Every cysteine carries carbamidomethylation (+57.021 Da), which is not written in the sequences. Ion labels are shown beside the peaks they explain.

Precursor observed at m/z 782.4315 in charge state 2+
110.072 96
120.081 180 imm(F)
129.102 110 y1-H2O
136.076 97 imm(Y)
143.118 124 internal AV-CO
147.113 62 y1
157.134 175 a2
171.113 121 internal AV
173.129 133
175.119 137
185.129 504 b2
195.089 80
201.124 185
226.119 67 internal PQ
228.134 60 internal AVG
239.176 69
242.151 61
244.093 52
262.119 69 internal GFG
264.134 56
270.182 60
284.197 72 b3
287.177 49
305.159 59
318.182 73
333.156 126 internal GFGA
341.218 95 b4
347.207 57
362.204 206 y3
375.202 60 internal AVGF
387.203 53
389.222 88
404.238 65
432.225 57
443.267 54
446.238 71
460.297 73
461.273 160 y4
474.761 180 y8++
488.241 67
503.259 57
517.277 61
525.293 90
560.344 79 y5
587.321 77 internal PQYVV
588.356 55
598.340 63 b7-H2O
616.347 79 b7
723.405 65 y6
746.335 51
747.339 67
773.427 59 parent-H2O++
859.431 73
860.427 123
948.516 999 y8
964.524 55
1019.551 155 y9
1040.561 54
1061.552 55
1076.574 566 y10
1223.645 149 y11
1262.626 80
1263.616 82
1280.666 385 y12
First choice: LAVGFGAPQYVVSQK
Probability: 99%
Elemental formula: C73H114N18O20; Calculated mass: 1562.8457 Da; Explained intensity: 66%; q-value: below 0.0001

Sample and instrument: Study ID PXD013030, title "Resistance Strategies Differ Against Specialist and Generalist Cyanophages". Experimental condition: organism: Synechococcus; treatment: cyanophage infection. The peptides result from digestion with trypsin. The instrument was Q Exactive, and the fragmentation method was HCD.